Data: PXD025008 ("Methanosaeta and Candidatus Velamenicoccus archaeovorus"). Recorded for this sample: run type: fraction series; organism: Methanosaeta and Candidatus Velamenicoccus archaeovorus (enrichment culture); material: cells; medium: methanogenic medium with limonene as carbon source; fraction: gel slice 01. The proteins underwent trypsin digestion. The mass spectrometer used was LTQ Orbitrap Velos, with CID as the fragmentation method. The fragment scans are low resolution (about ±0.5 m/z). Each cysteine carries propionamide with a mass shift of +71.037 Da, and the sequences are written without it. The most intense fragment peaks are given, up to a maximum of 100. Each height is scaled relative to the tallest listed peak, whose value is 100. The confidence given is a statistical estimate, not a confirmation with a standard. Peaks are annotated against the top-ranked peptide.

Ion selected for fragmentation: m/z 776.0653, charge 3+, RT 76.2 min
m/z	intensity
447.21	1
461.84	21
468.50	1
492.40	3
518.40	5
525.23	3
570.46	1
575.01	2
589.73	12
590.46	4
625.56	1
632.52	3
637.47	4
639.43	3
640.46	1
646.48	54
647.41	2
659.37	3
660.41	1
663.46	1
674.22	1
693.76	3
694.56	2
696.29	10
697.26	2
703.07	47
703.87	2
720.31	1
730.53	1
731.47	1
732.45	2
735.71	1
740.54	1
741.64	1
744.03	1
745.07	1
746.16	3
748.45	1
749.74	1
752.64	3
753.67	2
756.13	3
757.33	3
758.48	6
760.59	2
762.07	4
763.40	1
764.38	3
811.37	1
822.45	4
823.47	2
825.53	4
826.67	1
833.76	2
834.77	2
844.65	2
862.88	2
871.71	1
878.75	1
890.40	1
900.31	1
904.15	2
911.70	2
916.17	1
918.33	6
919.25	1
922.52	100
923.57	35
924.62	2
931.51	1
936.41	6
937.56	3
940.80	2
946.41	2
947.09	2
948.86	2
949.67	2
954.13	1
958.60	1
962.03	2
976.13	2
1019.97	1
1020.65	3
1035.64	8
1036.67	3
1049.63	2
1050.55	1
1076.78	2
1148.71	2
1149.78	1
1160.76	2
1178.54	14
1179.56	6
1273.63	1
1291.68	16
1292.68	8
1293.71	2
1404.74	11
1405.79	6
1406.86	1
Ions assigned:
492.40,y(4)
825.53,y(7) +EGF
922.52,y(8) +P
461.84,y(8)^2+
1035.64,y(9) +L
518.40,y(9)^2+
1148.71,y(10) +I
936.41,b(9)
1049.63,b(10) +L
525.23,b(10)^2+
1178.54,b(11) +E
589.73,b(11)^2+
1291.68,b(12) +I
646.48,b(12)^2+
1404.74,b(13) +L
703.07,b(13)^2+
1076.78,b(20)^2+
637.47,b(12)-18^2+
696.29,y(6) or y(12)^2+
826.67,y(7) isotope
923.57,y(8) isotope
1036.67,y(9) isotope
1050.55,b(10) isotope
1149.78,y(10) isotope
1179.56,b(11) isotope
1292.68,b(12) isotope
1405.79,b(13) isotope
Sequence: EGLM[+15.9949]FGEGVLEILPEGFGFLR
Confidence in the match: near certain
Close rivals: none
Molecular formula: C108H164N24O31S; Calculated mass: 2325.1715 Da; Mass error: +1.1 ppm; Intensity explained: 73%; Backbone bonds with an ion: 8 of 20; Stretches of unproven order: E1-V9, E15-F17, G18-L20